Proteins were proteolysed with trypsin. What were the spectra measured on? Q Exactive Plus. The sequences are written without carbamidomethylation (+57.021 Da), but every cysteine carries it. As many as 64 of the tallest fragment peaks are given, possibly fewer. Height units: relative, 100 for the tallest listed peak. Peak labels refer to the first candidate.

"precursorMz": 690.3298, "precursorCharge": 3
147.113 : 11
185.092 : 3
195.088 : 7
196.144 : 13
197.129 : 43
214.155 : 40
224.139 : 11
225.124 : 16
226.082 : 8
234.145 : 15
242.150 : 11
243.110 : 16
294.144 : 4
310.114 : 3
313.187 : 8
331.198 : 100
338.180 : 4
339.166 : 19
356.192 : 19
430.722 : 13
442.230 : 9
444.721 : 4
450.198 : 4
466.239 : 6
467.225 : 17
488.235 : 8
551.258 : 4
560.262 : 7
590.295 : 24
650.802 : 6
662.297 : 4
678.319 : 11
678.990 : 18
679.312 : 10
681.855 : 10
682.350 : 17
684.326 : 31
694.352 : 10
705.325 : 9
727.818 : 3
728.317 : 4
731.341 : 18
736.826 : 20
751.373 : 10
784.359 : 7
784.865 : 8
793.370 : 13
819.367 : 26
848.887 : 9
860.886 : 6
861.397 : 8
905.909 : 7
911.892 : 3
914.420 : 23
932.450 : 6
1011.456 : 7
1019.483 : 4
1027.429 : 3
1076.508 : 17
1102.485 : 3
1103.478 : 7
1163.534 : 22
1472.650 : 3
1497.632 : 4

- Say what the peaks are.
  147.113 = y1 +K, 234.145 = y2 +S, 331.198 = y3 +P, 590.295 = y5 +MQ, 705.325 = y6 +D, 819.367 = y7 +N, 932.450 = y8 +I, 1019.483 = y9 +S, 1076.508 = y10 +G, 1163.534 = y11 +S, 650.802 = y12²⁺ +H, 679.312 = y13²⁺ +G, 1472.650 = y14 +D, 736.826 = y14²⁺, 793.370 = y15²⁺ +I, 914.420 = y17²⁺ +NQ, 242.150 = b2 +QL, 356.192 = b3 +N, 313.187 = y3-H2O, 442.230 = y4-NH3, 727.818 = y14-H2O²⁺, 728.317 = y14-NH3²⁺, 784.359 = y15-H2O²⁺, 848.887 = y16-NH3²⁺, 905.909 = y17-NH3²⁺, 224.139 = b2-H2O, 225.124 = b2-NH3, 338.180 = b3-H2O, 339.166 = b3-NH3, 466.239 = b4-H2O, 467.225 = b4-NH3, 694.352 = b6-H2O, 751.373 = b7-H2O, 444.721 = b8-H2O²⁺, 488.235 = b9-H2O²⁺, 560.262 = b11-H2O²⁺, 731.341 = b14-H2O²⁺, 860.886 = b16-H2O²⁺, 214.155 = a2, 684.326 = p-H2O³⁺, 185.092 = int PS, 195.088 = int GH, 243.110 = int NQ, 310.114 = int DGH, 784.865 = y15-H2O²⁺+i

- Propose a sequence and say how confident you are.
  QLNQIDGHSGSINDMQPSK - 99%

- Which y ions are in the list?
  y1, y2, y3, y5, y6, y7, y8, y9, y10, y11, y12, y13, y14, y15 and y17.

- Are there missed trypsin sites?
  None present.

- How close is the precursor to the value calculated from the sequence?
  Calculated m/z: 690.3287; error: +1.5 ppm.